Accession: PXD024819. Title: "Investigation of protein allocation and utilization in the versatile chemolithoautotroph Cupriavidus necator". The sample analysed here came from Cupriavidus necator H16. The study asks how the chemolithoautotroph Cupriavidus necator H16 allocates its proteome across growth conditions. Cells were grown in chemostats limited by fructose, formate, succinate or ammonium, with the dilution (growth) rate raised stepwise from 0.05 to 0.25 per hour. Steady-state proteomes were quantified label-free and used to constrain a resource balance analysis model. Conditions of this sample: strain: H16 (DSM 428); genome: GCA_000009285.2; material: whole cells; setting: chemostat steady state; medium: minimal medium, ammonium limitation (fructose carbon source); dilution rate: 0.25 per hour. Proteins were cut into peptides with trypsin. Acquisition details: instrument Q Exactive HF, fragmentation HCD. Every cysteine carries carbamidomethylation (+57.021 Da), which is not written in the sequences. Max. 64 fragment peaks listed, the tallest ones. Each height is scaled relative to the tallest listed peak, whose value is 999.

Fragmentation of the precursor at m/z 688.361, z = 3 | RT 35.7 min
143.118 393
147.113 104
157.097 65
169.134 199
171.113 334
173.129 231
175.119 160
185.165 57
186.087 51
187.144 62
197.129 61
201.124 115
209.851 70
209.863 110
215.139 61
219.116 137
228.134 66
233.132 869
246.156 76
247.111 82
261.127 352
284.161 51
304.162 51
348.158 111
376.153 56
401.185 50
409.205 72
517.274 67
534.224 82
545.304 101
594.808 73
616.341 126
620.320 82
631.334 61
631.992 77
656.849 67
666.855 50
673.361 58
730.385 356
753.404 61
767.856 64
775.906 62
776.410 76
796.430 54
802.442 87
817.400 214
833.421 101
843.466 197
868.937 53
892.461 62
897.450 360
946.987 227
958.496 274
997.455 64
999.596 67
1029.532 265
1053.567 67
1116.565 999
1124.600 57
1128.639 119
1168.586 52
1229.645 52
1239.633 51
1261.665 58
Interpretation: AVVGAN[+0.9840]AFAHASGIHQDGVLK
Probability: 98%
Alternatives: none
Mods: deamidation on N6
Theoretical neutral mass: 2062.0596 Da
From protein: 2-isopropylmalate synthase (leuA, Q0KCT8)
Residues: 287-307
Organism: Cupriavidus necator
Order taken from the database: A1-V2, A7-F8, S12-I14, H15-L20
Explained peaks:
a2 143.118
y18 2+ 897.450
b2 171.113
y19 2+ 946.987
y1 147.113
y16 2+ 833.421
y15 2+ isotope 776.410
y10 1053.567
int VGA 228.134
y15 2+ 775.906
y12 2+ 631.334
y12 1261.665
y11 1124.600
y7 796.430
y17 2+ 868.937
y13 2+ 666.855